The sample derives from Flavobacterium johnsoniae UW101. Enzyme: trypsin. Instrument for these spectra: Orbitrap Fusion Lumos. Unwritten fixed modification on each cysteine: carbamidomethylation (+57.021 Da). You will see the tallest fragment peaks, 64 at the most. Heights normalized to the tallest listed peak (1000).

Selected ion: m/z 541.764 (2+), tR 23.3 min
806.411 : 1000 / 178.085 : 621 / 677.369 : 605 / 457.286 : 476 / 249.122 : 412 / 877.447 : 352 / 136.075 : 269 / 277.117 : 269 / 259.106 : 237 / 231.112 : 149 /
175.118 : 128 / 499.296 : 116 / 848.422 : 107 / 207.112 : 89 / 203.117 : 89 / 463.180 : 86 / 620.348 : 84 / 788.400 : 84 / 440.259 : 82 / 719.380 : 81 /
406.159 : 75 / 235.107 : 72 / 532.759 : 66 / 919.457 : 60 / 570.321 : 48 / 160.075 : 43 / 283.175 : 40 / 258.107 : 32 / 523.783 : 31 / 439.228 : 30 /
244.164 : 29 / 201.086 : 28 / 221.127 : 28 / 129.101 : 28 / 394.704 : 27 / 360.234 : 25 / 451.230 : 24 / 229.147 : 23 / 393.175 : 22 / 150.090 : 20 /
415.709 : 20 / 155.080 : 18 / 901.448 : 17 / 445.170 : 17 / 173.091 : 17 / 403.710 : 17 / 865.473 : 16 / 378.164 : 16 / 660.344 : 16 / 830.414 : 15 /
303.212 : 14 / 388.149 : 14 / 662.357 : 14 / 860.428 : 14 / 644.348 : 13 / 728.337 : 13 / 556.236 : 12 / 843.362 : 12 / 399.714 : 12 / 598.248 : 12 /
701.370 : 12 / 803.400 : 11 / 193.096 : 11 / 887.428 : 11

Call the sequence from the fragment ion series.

Taking the precursor at m/z 541.764 with its charge of 2+, we get a neutral mass of 1081.513 Da.

y-ion series, C-terminus onward, starting at 19.018 (water plus a proton):
y1 175.118: +156.100 = R
y2 303.212: +128.094 = K
y3 360.234: +57.022 = G
y4 457.286: +97.052 = P
y5 620.348: +163.062 = Y
y6 677.369: +57.021 = G
y7 806.411: +129.042 = E
y8 877.447: +71.036 = A
Subtract the last y ion from the whole peptide (MH+): 205.07 = Y with the terminal +42.01

From a start of one proton (1.007), the b ions read from the N-terminal end:
b2 277.117: +276.110 = a gap, perhaps E + F
b3 406.159: +129.042 = E
b4 463.180: +57.021 = G

The match is [Acetyl]-YAEGYPGKR (calculated mass 1081.519 Da).

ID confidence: good, 85%
Ion assignments:
- Imm-Y, 136.08
- internal PG, 155.08
- internal AE-CO, 173.09
- y_1+, 175.12
- a_1+, 178.09
- internal AE, 201.09
- y_4++, 229.15
- a_2+, 249.12
- internal AEG, 258.11
- b_2-H2O+, 259.11
- b_2+, 277.12
- internal PGK, 283.18
- y_2+, 303.21
- y_3+, 360.23
- a_3+, 378.16
- b_3-H2O+, 388.15
- y_7-H2O++, 394.70
- y_7++, 403.71
- b_3+, 406.16
- y_8++, 439.23
- y_4-NH3+, 440.26
- b_4-H2O+, 445.17
- y_4+, 457.29
- b_4+, 463.18
- precursor-H2O++, 532.76
- y_5+, 620.35
- y_6-NH3+, 660.34
- y_6+, 677.37
- y_7-H2O+, 788.40
- y_7+, 806.41
- y_8-NH3+, 860.43
- y_8+, 877.45